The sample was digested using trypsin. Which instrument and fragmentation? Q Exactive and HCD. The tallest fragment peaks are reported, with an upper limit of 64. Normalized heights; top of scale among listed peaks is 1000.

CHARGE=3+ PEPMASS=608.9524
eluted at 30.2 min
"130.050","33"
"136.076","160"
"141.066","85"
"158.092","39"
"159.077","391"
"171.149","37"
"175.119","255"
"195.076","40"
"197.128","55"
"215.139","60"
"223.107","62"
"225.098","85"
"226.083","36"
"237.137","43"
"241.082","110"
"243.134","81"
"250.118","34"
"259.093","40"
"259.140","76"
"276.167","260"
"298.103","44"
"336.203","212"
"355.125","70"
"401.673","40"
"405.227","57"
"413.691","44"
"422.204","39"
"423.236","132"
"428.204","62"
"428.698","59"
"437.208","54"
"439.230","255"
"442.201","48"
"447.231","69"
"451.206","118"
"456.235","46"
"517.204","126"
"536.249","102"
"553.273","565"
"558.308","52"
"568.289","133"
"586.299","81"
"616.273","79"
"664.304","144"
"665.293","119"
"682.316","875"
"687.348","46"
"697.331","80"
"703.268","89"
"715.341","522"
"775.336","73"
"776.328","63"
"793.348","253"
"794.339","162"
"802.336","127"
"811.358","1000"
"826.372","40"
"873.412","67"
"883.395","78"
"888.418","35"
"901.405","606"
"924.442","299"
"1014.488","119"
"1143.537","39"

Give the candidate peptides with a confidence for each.
VVHSYEE(+57.02)LEENYTR [probable, 90%]

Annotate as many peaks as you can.
  811.36 y6
  682.32 y5
  901.41 b7
  553.27 y4
  715.34 b6
  924.44 y7
  276.17 y2
  439.23 y3
  175.12 y1
  793.35 y6-H2O
  336.20 b3
  794.34 y6-NH3
  136.08 immonium Y
  664.30 y5-H2O
  568.29 b5-H2O
  423.24 b4
  517.20 int. HSYE
  665.29 y5-NH3
  1014.49 b8
  451.21 b7 2+
  241.08 int. EE-H2O
  536.25 y4-NH3
  225.10 int. HS
  586.30 b5
  243.13 int. LE
  697.33 b6-H2O
  883.40 b7-H2O
  259.14 y2-NH3
  873.41 a7
  215.14 int. LE-CO
  405.23 b4-H2O
  558.31 a5
  442.20 b7-H2O 2+
  687.35 a6
  259.09 int. EE
  1143.54 b9
  158.09 y1-NH3
  422.20 y3-NH3
  171.15 a2

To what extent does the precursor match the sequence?
The deviation from the calculated m/z of 608.9515 is +1.5 ppm.

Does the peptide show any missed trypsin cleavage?
There are none.

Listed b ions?
b3, b4, b5, b6, b7, b8 and b9.

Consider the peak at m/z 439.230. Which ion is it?
Ion: y3. m/z: 439.230. Corresponds to the last 3 residues (YTR), charge 1+.